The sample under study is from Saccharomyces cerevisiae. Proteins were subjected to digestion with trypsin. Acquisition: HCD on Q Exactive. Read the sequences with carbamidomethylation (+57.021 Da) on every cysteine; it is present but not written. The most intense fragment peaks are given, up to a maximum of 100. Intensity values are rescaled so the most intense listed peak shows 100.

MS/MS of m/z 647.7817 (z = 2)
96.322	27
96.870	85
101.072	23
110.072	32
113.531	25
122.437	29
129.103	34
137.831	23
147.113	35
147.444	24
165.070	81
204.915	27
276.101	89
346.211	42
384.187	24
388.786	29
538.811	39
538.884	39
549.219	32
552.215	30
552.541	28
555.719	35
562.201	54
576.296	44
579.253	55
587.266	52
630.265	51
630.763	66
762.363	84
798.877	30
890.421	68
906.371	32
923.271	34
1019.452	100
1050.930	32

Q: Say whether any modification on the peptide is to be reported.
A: Yes, specifically oxidation on M1.

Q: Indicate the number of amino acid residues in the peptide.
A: 11 residues long.

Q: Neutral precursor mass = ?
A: The neutral mass is 1293.549 Da, from (m/z − 1.00728) × 2.

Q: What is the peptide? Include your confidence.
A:
- M[Oxidation]QEQDATEAQK (0.99)

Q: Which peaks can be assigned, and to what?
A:
* 101.072 = Imm-Q
* 129.103 = y1-H2O
* 147.113 = y1
* 276.101 = b2
* 346.211 = y3
* 576.296 = y5
* 762.363 = y7
* 890.421 = y8
* 1019.452 = y9